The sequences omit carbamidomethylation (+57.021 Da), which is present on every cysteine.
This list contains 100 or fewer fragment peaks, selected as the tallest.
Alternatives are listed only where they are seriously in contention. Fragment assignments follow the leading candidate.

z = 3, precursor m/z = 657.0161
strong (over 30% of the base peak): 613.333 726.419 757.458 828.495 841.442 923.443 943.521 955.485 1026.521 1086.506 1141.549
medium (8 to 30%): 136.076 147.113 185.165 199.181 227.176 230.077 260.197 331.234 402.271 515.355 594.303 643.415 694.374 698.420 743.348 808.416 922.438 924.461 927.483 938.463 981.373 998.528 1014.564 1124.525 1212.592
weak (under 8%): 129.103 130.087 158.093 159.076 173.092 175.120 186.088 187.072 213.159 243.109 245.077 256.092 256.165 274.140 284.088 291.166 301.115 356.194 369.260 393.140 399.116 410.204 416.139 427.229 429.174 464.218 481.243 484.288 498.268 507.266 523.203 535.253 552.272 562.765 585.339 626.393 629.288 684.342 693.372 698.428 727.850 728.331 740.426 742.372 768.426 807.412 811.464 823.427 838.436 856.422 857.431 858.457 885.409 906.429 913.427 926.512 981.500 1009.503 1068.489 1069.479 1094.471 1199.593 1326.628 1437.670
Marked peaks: 147.113 y1 +K, 260.197 y2 +L, 331.234 y3 +A, 402.271 y4 +A, 515.355 y5 +L, 643.415 y6 +Q, 757.458 y7 +N, 828.495 y8 +A, 943.521 y9 +D, 1014.564 y10 +A, 213.159 b2 +VL, 369.260 b3 +R, 484.288 b4 +D, 613.333 b5 +E, 726.419 b6 +I, 841.442 b7 +D, 955.485 b8 +N, 1026.521 b9 +A, 1141.549 b10 +D, 1212.592 b11 +A, 1326.628 b12 +N, 727.850 b13²⁺ +Q, 129.103 y1-H2O, 130.087 y1-NH3, 626.393 y6-NH3, 740.426 y7-NH3, 811.464 y8-NH3, 823.427 b7-H2O, 938.463 b8-NH3, 1009.503 b9-NH3, 1124.525 b10-NH3, 562.765 b10-NH3²⁺, 1437.670 b13-NH3, 185.165 a2, 585.339 a5, 698.420 a6, 998.528 a9, 158.093 internal NA-CO, 159.076 internal AD-CO, 186.088 internal NA, 187.072 internal AD, 230.077 internal DN, 243.109 internal NQ, 245.077 internal DE, 256.165 internal LAA, 301.115 internal DNA, 356.194 internal NQL, 416.139 internal DNAD, 427.229 internal ANQL, 429.174 internal DANQ
Peptide candidates:
1. VLRDEIDNADANQLAALK | confident, 99%
Mods: none; Molecular formula: C83H141N25O30; Intensity explained: 62%; Backbone bonds with an ion: 16 of 17; Protein match: Double-strand break repair protein (LOC113508569, A0A7E5X4T8); Species: Trichoplusia ni; Observed mass: 1968.026 Da

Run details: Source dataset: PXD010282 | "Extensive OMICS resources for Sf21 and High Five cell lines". Species in the dataset: Spodoptera frugiperda and Trichoplusia ni. Enzymatic digestion was performed using trypsin. Fragments with a clear isotope pattern were recalculated as singly charged ions.